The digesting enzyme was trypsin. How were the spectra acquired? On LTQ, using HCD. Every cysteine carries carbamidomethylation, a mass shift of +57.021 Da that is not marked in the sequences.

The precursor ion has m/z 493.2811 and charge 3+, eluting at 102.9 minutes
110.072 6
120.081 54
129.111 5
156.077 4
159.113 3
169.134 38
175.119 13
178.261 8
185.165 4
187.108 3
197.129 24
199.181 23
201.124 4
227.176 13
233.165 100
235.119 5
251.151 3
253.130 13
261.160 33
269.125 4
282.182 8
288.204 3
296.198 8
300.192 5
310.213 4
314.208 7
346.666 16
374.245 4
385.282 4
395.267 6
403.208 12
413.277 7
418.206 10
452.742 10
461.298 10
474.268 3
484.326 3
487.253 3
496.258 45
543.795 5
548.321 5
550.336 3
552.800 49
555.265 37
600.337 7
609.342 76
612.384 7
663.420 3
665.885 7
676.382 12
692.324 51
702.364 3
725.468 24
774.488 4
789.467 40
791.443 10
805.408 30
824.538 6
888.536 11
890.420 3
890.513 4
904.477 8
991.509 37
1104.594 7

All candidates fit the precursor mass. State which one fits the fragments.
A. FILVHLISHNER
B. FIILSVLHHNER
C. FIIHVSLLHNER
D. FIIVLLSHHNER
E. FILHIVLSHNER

Answer: B

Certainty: 99%
What each peak is: a2 233.165, y10 2+ 609.342, immonium F 120.081, y5 692.324, y9 2+ 552.800, y8 2+ 496.258, y8 991.509, y4 555.265, b2 261.160, y6 805.408, II-CO internal 199.181, y5 2+ 346.666, y1 175.119, II internal 227.176, y6 2+ 403.208, y7 2+ 452.742, y3 418.206, y7 904.477, ILS-H2O internal 296.198, LSV-H2O internal 282.182, ILS internal 314.208, y9 1104.594, y11 2+ 665.885, ILSV internal 413.277, y10-H2O 2+ 600.337, immonium H 110.072, y9-H2O 2+ 543.795, LSV internal 300.192, b3 374.245, LS internal 201.124, SV-CO internal 159.113, y8-H2O 2+ 487.253, LH internal 251.151, SV internal 187.108